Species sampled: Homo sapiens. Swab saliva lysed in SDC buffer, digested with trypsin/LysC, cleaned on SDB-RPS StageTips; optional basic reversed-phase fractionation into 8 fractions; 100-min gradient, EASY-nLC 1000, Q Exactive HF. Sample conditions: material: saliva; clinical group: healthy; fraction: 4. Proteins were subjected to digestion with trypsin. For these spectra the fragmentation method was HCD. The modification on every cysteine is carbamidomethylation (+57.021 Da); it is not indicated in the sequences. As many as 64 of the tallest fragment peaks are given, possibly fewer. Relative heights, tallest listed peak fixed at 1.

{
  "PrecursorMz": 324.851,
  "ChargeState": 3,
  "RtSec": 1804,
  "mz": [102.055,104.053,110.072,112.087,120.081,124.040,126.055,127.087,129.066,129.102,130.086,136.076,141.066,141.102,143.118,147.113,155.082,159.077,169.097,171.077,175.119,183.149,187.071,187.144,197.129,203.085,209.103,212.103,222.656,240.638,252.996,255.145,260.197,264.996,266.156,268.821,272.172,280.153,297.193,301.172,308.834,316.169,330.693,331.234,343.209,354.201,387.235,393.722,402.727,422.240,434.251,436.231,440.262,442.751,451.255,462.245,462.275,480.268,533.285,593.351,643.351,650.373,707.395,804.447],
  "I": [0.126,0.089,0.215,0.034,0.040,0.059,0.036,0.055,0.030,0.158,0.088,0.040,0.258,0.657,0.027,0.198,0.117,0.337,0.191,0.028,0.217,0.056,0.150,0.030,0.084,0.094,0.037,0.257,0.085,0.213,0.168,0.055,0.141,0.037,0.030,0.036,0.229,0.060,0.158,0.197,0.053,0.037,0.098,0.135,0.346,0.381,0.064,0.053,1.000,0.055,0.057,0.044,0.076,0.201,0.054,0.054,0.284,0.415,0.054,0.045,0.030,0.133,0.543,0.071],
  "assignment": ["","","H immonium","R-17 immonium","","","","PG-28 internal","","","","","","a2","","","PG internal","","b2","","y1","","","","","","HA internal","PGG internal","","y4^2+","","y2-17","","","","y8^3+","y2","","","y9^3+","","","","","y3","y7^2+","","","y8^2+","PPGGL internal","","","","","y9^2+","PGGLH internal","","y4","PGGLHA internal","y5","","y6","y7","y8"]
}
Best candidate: APPGGLHAPR
Confidence: 99%
Alternatives: none close
PTMs: none
Matched intensity: 60%
Backbone bonds with an ion: 9 of 9
Protein match: Uncharacterized protein C6orf132 (C6orf132, Q5T0Z8)
Protein's organism: Homo sapiens
Measured neutral mass: 971.531 Da
Residues whose order the peaks leave open: none